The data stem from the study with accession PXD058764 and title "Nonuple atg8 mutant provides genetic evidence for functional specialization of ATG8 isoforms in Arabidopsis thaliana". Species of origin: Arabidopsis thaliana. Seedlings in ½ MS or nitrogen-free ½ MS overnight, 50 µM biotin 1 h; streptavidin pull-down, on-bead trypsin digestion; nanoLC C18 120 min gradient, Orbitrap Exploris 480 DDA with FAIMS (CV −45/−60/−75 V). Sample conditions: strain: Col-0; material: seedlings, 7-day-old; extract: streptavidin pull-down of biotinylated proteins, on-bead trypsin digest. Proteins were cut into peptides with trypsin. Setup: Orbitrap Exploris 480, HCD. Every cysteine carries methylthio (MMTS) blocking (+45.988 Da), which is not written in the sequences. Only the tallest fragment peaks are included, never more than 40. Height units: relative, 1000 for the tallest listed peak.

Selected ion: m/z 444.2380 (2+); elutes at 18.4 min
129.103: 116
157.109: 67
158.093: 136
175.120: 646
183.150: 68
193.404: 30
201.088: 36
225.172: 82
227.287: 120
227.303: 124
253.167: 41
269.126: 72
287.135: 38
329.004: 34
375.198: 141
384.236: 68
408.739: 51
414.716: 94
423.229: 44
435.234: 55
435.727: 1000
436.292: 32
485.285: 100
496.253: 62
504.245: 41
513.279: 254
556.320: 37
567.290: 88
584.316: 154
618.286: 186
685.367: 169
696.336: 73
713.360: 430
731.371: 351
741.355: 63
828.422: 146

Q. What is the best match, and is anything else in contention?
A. RLNEAER (very strong)

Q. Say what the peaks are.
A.
* 435.727 = precursor-NH3 2+
* 175.120 = y1
* 713.360 = b6
* 731.371 = y6
* 513.279 = b4
* 618.286 = y5
* 685.367 = a6
* 584.316 = b5
* 375.198 = y3
* 158.093 = y1-NH3
* 485.285 = a4
* 567.290 = b5-NH3
* 696.336 = b6-NH3
* 384.236 = b3
* 157.109 = y1-H2O
* 496.253 = b4-NH3
* 435.234 = precursor-H2O 2+
* 504.245 = y4
* 253.167 = b2-NH3
* 287.135 = y2-NH3
* 556.320 = a5
* 201.088 = int(EA)

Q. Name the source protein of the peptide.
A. Hsp70-Hsp90 organizing protein 2 (HOP2, Q5XEP2), residues 360 to 366 (other genes whose proteins hold it: 3).

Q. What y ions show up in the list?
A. y1, y3, y4, y5 and y6.

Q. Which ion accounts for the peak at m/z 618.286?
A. The m/z 618.286 peak is y5, meaning the last 5 residues (NEAER), charge 1+.

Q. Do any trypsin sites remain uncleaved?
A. The missed-cleavage count is 1, with no cut after R1.